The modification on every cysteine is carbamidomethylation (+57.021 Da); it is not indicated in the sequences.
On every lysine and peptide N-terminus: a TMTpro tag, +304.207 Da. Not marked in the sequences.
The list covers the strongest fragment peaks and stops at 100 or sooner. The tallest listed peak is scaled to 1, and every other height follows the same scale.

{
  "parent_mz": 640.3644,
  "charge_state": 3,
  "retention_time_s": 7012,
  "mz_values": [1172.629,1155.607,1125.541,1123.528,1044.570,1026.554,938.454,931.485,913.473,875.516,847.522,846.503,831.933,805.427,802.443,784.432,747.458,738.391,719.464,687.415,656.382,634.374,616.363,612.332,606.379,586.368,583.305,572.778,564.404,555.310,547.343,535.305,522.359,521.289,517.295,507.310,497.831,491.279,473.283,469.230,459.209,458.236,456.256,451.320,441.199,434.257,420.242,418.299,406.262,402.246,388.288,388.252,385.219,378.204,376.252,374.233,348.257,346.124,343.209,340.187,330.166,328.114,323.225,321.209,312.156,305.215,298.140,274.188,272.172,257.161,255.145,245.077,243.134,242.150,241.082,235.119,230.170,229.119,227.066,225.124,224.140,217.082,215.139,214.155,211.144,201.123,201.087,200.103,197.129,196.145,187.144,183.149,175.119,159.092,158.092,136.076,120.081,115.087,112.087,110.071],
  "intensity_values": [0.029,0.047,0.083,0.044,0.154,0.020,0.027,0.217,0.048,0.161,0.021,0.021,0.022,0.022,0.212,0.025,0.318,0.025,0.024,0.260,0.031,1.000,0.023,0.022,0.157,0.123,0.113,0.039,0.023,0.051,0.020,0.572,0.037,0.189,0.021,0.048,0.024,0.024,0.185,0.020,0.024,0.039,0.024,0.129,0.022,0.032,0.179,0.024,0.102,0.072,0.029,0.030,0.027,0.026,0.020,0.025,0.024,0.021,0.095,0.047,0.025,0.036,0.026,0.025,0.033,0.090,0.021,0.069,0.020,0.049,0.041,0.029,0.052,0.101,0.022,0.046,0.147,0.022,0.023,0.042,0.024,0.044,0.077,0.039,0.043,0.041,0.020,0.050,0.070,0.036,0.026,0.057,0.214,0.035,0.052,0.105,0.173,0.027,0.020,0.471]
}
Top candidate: TEVIQLEDTLAQVR
Reliability: 99%
Chemical formula: C77[13C]7H144N20[15N]2O28 | Precursor mass error: +0.9 ppm | Share of listed intensity explained: 64% | Backbone bonds with an ion: 13 of 13 | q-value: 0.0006 | Observed mass: 1918.071 Da | Residues the ladder does not order: none
Peak annotations: imm R-NH3 at 112.087 | y1-NH3 at 158.092 | y1 at 175.119 | internal-TL-CO at 187.144 | internal-TL-H2O at 197.129 | internal-AQ at 200.103 | internal-EV-CO at 201.123 | internal-IQ-CO at 214.155 | internal-TL at 215.139 | internal-DT at 217.082 | internal-LE-H2O at 225.124 | internal-ED-H2O at 227.066 | internal-EV at 229.119 | internal-IQ at 242.150 | internal-LE at 243.134 | internal-ED at 245.077 | y2-NH3 at 257.161 | y2 at 274.188 | cleaved tag at 305.215 | internal-DTL-H2O at 312.156 | internal-EDT-H2O at 328.114 | internal-DTL at 330.166 | internal-EDT at 346.124 | y3-NH3 at 385.219 | y3 at 402.246 | b1 at 406.262 | y4-NH3 at 456.256 | internal-LEDT at 459.209 | y4 at 473.283 | a2 at 507.310 | b2-H2O at 517.295 | b2 at 535.305 | y5 at 586.368 | a3 at 606.379 | b3-H2O at 616.363 | b3 at 634.374 | y6 at 687.415 | a4 at 719.464 | b4 at 747.458 | y7-H2O at 784.432 | y7 at 802.443 | a5 at 847.522 | b5 at 875.516 | y8-H2O at 913.473 | y8 at 931.485 | y9-H2O at 1026.554 | y9 at 1044.570 | y10-NH3 at 1155.607 | y10 at 1172.629

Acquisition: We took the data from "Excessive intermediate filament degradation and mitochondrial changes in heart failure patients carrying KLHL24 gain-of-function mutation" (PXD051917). Sample source (organism): Homo sapiens. Enzymatic digestion was performed using trypsin. Instrument used: Orbitrap Exploris 480. Fragmentation used: HCD.